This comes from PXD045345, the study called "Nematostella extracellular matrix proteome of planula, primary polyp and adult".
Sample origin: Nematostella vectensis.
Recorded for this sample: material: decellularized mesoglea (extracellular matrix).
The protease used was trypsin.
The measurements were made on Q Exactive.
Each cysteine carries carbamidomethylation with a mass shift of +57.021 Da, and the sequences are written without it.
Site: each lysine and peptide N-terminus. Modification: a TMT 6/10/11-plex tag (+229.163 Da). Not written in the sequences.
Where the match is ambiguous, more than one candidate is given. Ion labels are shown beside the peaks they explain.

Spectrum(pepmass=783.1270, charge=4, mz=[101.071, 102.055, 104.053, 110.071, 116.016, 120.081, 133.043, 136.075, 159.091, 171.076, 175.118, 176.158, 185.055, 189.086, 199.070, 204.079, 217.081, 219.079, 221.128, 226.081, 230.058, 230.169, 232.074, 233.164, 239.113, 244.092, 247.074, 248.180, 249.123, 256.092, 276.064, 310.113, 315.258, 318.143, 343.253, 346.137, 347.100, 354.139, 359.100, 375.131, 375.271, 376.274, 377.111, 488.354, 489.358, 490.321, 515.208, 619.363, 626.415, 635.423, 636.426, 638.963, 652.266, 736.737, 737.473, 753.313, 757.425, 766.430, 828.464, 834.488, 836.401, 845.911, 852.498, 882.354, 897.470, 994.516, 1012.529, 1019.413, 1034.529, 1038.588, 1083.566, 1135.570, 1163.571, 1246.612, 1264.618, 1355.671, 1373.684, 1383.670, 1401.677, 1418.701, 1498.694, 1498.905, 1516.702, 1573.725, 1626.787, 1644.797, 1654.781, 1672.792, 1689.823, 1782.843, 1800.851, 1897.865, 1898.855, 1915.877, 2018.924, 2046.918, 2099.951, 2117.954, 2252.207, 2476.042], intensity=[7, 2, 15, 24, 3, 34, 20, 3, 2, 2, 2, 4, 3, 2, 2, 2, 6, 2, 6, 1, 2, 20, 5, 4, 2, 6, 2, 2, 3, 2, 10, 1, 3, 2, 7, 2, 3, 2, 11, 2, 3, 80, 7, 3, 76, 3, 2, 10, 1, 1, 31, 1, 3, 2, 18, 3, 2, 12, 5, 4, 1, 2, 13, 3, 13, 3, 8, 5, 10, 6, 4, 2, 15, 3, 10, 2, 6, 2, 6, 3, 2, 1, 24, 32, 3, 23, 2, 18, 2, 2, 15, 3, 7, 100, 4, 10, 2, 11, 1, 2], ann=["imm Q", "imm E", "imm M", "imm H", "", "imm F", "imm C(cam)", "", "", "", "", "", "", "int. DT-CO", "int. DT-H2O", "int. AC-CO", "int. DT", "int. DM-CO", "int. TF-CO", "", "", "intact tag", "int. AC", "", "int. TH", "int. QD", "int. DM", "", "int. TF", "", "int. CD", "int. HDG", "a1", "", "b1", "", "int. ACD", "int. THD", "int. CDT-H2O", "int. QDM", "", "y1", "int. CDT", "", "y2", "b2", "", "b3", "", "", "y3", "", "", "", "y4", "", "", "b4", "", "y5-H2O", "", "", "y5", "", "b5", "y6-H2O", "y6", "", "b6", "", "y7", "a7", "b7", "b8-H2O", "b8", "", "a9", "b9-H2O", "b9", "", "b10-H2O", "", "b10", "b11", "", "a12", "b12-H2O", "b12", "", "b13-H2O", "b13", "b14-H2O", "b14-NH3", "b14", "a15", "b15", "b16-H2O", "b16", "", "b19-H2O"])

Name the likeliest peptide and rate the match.
LFEFMHETHDGVQDMACDTFIK - 0.99

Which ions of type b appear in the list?
b1, b2, b3, b4, b5, b6, b7, b8, b9, b10, b11, b12, b13, b14, b15 and b16.